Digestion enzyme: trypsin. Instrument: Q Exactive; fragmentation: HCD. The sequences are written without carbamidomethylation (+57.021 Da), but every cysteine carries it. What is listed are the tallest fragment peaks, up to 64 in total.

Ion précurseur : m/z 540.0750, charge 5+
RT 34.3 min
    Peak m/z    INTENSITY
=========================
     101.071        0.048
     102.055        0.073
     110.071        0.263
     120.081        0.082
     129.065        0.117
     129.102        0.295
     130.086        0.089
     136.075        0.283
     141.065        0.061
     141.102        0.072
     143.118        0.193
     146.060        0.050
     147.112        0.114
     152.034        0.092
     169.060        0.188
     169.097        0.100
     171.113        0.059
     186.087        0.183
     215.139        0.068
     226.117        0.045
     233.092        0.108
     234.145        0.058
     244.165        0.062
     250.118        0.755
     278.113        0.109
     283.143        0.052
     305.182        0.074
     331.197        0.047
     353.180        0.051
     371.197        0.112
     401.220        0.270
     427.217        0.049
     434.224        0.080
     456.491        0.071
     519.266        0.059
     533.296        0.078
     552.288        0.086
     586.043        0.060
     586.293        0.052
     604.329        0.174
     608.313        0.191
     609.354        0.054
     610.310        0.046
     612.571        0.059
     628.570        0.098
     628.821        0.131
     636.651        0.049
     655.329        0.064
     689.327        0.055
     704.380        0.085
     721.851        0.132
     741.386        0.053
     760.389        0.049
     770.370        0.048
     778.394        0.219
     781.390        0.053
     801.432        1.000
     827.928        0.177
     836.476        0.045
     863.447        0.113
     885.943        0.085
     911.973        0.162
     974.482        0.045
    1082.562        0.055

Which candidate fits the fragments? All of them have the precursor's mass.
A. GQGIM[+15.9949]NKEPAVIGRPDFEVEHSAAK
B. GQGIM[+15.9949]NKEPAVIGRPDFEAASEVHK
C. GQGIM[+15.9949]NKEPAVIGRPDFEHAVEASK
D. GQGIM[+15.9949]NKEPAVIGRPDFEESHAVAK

The answer is C. Matched b and y ions per candidate: 12 for A, 12 for B, 17 for C and 13 for D.

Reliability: 0.99
Assigned peaks:
| m/z | ion |
|---|---|
| 101.071 | Imm-Q |
| 102.055 | Imm-E |
| 110.071 | Imm-H |
| 120.081 | Imm-F |
| 129.102 | y1-18 |
| 130.086 | y1-17 |
| 147.112 | y1 |
| 169.060 | b2-17 |
| 186.087 | b2 |
| 234.145 | y2 |
| 305.182 | y3 |
| 371.197 | y7^2 |
| 434.224 | y4 |
| 519.266 | y14^3 |
| 533.296 | y5 |
| 552.288 | y15^3 |
| 604.329 | y6 |
| 608.313 | y17^3 |
| 721.851 | y13^2 |
| 741.386 | y7 |
| 778.394 | y14^2 |
| 827.928 | y15^2 |
| 863.447 | y16^2 |
| 911.973 | y17^2 |